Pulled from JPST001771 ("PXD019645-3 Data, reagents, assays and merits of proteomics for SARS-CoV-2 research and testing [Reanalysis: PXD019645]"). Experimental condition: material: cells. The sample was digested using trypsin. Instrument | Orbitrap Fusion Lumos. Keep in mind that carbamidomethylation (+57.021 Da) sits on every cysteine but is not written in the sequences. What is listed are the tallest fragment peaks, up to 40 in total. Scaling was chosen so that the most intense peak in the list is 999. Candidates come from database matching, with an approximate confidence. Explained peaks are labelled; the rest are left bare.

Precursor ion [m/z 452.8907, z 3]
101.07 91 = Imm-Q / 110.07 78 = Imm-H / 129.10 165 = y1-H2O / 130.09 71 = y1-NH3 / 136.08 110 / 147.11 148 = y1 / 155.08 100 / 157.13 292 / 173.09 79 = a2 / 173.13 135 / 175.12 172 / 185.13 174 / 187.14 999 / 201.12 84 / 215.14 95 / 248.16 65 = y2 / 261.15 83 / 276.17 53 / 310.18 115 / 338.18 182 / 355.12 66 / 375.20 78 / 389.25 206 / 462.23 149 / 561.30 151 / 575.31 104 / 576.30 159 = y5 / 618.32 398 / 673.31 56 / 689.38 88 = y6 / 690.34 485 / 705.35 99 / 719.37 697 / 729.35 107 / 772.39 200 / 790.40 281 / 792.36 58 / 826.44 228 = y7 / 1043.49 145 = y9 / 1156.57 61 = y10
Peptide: EALGCHIEQATK
Probability: 0.99
PTMs: only the fixed ones
Calculated monoisotopic mass: 1355.6503 Da
Precursor mass error: -0.1 ppm
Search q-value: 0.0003
Residues whose order the peaks leave open: E1-A2, G4-C5, E8-A10
Probably mixed in: TIDLSNNK, 2+, precursor 452.74. Ions: b2 215.14, y2 261.15, y3 375.20, y4 462.23, y5 575.31, y6 690.34